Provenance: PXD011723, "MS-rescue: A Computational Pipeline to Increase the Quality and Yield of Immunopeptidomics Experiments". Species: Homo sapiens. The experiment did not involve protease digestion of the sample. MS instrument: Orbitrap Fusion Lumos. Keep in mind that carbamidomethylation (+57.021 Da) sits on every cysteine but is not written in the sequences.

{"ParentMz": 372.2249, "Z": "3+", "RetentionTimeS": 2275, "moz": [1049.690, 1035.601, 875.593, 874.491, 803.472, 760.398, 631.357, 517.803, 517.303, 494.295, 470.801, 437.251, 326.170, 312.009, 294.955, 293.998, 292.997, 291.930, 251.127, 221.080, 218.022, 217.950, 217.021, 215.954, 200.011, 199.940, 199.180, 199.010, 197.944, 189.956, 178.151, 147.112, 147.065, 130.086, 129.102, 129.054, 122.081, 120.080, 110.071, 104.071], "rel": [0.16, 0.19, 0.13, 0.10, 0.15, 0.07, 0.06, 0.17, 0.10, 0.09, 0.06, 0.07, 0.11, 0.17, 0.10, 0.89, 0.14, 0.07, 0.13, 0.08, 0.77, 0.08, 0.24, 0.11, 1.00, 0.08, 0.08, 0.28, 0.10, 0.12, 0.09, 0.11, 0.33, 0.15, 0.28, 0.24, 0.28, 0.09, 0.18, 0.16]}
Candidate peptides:
#1 KLLEHSFIK 0.90
Mods: none | Molecular formula: C53H87N13O13 | Calculated mass: 1113.6546 Da | Precursor error: -1.6 ppm | Share of listed intensity explained: 14% | Bonds covered: 5 of 8 | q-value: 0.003 | Protein: Dual specificity mitogen-activated protein kinase kinase 7 (MAP2K7, O14733) | Residues: 373-381 | Organism: Homo sapiens | Order not shown by the fragments: K1-L2, S6-I8
Peak identities:
| m/z | ion |
|---|---|
| 147.112 | y(1) |
| 494.295 | y(4) |
| 631.357 | y(5) |
| 760.398 | y(6) |
| 437.251 | y(7)++ |
| 129.102 | y(1)-H2O |
| 130.086 | y(1)-NH3 |
| 110.071 | imm. H |
| 120.080 | imm. F |